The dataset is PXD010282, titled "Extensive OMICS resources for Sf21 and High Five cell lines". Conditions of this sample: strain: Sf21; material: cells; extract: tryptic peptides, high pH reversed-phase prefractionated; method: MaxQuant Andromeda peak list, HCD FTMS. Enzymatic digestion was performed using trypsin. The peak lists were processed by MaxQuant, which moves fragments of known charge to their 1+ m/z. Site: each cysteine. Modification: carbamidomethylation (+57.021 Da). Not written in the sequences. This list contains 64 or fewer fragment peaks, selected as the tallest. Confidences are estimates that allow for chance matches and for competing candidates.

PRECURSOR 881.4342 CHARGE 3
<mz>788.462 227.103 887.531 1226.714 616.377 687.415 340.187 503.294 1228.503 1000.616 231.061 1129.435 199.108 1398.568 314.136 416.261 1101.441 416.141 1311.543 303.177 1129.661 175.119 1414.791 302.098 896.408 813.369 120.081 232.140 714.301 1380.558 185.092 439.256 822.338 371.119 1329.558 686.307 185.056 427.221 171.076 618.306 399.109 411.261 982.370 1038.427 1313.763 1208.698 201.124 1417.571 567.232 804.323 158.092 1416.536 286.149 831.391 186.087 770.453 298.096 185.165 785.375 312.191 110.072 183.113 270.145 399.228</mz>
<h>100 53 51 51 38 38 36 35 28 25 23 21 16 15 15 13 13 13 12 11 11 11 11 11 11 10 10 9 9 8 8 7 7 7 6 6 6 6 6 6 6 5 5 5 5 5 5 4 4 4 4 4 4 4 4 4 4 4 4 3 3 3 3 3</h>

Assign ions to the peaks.
y1 +R (175.119); y2 +G (232.140); y3 +A (303.177); y4 +L (416.261); y5 +S (503.294); y6 +L (616.377); y7 +A (687.415); y8 +T (788.462); y9 +V (887.531); y10 +L (1000.616); y11 +E (1129.661); y12 +P (1226.714); y14 +TS (1414.791); b2 +N[Deamidated]D (231.061); b3 +A (302.098); b4 +N (416.141); b8 (822.338); b9 +C (982.370); b10 +F (1129.435); b11 +V (1228.503); b12 +T (1329.558); y1-NH3 (158.092); y3-NH3 (286.149); y8-H2O (770.453); y12-H2O (1208.698); b8-H2O (804.323); b12-H2O (1311.543); b13-H2O (1398.568); a10 (1101.441); internal VT-H2O (183.113); internal SP (185.092); internal AN (186.087); internal PE-CO (199.108); internal VT (201.124); internal PE (227.103); internal PAT (270.145); internal HC (298.096); internal SPE (314.136); internal PEL (340.187); internal SPEL (427.221); internal PELV (439.256); internal PATHC (567.232); internal PATHCF (714.301); Imm-H (110.072); Imm-F (120.081)

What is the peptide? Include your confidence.
  N[Deamidated]DANPATHCFVTSPELVTALSLAGR (0.98)

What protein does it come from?
Aconitate hydratase, mitochondrial (LOC118264042, A0A9R0CX38, Spodoptera frugiperda), residues 486 to 510 (shared; other genes: 2).

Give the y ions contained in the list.
y1, y2, y3, y4, y5, y6, y7, y8, y9, y10, y11, y12 and y14.